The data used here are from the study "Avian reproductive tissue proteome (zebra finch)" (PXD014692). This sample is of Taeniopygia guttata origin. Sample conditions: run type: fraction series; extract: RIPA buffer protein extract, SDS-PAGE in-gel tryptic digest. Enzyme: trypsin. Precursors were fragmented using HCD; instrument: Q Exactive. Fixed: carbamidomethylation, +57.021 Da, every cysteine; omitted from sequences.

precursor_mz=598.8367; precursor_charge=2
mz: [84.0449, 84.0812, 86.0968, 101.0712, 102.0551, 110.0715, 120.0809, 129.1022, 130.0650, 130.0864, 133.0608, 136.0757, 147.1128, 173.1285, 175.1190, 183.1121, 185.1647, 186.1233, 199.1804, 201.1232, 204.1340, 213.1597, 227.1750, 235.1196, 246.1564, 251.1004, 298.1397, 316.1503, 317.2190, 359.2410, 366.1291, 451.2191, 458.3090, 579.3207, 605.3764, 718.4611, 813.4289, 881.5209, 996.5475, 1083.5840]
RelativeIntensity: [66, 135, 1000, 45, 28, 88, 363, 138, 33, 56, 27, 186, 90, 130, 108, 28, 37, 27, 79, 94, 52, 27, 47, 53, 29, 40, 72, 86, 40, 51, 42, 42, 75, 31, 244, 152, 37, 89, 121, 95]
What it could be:
1. LSDYLFVLAR: 99%
Modifications: none
Monoisotopic mass: 1195.6601 Da
Precursor error: -1.1 ppm
Backbone bonds with an ion: 9 of 9
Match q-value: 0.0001
Measured neutral mass: 1195.659 Da
Residues whose order the peaks leave open: none
Fragment matches: 86.10 -> imm(L/I); 120.08 -> imm(F); 136.08 -> imm(Y); 173.13 -> a2; 175.12 -> y1; 183.11 -> b2-H2O; 185.16 -> int(VL-CO); 201.12 -> b2; 213.16 -> int(VL); 246.16 -> y2; 298.14 -> b3-H2O; 316.15 -> b3; 359.24 -> y3; 366.13 -> int(SDY); 458.31 -> y4; 605.38 -> y5; 718.46 -> y6; 881.52 -> y7; 996.55 -> y8; 1083.58 -> y9